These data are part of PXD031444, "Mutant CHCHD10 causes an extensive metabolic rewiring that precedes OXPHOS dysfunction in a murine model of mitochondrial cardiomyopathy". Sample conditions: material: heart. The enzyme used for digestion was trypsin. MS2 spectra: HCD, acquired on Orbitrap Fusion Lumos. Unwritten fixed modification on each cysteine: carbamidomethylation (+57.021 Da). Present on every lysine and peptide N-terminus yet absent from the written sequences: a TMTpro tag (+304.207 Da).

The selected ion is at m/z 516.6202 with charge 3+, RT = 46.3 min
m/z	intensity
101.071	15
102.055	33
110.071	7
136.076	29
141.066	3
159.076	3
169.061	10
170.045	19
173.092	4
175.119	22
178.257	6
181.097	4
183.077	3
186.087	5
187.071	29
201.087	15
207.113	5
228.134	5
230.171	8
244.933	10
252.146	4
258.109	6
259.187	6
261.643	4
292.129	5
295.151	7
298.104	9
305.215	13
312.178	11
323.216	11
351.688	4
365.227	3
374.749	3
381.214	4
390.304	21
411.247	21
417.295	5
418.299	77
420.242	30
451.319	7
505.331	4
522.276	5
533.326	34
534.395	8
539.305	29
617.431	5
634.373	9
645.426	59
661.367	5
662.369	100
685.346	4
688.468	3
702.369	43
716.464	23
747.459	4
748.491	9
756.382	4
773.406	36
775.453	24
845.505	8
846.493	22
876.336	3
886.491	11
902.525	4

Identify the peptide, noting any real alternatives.
DLELAYQVHR (99%)

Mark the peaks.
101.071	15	imm Q
102.055	33	imm E
110.071	7	imm H
136.076	29	imm Y
141.066	3	?
159.076	3	?
169.061	10	?
170.045	19	?
173.092	4	?
175.119	22	y1
178.257	6	?
181.097	4	?
183.077	3	?
186.087	5	?
187.071	29	?
201.087	15	?
207.113	5	?
228.134	5	internal QV
230.171	8	?
244.933	10	?
252.146	4	?
258.109	6	?
259.187	6	?
261.643	4	y4-NH3 2+
292.129	5	internal YQ
295.151	7	y2-NH3
298.104	9	?
305.215	13	cleaved tag
312.178	11	y2
323.216	11	?
351.688	4	y5 2+
365.227	3	?
374.749	3	?
381.214	4	?
390.304	21	?
411.247	21	y3
417.295	5	?
418.299	77	?
420.242	30	b1
451.319	7	?
505.331	4	a2
522.276	5	y4-NH3
533.326	34	b2
534.395	8	?
539.305	29	y4
617.431	5	?
634.373	9	a3
645.426	59	?
661.367	5	?
662.369	100	b3
685.346	4	y5-NH3
688.468	3	?
702.369	43	y5
716.464	23	?
747.459	4	a4
748.491	9	?
756.382	4	y6-NH3
773.406	36	y6
775.453	24	b4
845.505	8	?
846.493	22	b5
876.336	3	?
886.491	11	y7
902.525	4	?

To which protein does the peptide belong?
Small ribosomal subunit protein mS39 (Ptcd3, Q14C51), residues 428 to 437.

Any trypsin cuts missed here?
No missed sites.

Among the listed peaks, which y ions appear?
y1, y2, y3, y4, y5, y6 and y7.

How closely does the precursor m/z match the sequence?
The deviation from the calculated m/z of 516.6216 is -2.6 ppm.